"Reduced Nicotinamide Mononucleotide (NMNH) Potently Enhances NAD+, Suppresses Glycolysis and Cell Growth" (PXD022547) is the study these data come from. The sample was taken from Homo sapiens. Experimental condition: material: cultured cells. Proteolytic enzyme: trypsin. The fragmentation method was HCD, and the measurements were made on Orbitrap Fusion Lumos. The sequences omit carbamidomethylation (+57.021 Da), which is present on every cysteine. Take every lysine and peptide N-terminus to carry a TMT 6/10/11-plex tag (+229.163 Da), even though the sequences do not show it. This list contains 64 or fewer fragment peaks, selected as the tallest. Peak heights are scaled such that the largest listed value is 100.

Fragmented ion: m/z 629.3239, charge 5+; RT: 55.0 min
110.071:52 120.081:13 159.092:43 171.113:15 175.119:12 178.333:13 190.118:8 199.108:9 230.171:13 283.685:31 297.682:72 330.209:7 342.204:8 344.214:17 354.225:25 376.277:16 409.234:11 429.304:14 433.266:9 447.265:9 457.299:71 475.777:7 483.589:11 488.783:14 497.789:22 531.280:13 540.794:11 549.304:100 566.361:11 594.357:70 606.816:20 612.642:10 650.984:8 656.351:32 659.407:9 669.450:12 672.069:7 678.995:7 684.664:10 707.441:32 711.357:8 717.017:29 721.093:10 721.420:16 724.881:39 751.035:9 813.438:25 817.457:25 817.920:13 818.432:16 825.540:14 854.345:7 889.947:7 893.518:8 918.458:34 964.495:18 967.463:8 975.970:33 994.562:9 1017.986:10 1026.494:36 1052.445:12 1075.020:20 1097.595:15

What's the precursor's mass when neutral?
Result 3141.583 Da; calc: (m/z − 1.00728) × 5.

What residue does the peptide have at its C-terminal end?
R, that is, arginine.

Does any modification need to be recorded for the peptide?
Negative.

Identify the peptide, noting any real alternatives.
1. NIHLWTPTDGGSWHVDQRPFVGHTR	0.99

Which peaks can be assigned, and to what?
ion	m/z
y1	175.119
y7	813.438
y9	1097.595
y9++	549.304
y10++	606.816
y11++	656.351
y12++	724.881
y12+++	483.589
y13++	817.920
y15++	889.947
y16++	918.458
y16+++	612.642
y17++	975.970
y17+++	650.984
y18++	1026.494
y18+++	684.664
y19++	1075.020
y19+++	717.017
b1	344.214
b2	457.299
b3	594.357
b3++	297.682
b4	707.441
b4++	354.225
b5	893.518
b5++	447.265
b6	994.562
b6++	497.789
y9-NH3++	540.794
y17-NH3++	967.463
y18-NH3++	1017.986
b6-H2O++	488.783
a2	429.304
a3	566.361
internal TP-CO	171.113
internal TP	199.108
imm(H)	110.071
imm(F)	120.081
imm(W)	159.092
intact tag	230.171

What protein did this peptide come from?
Glutamate-rich WD repeat-containing protein 1 (GRWD1, Q9BQ67), residues 238 to 262.

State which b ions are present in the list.
b1, b2, b3, b4, b5 and b6.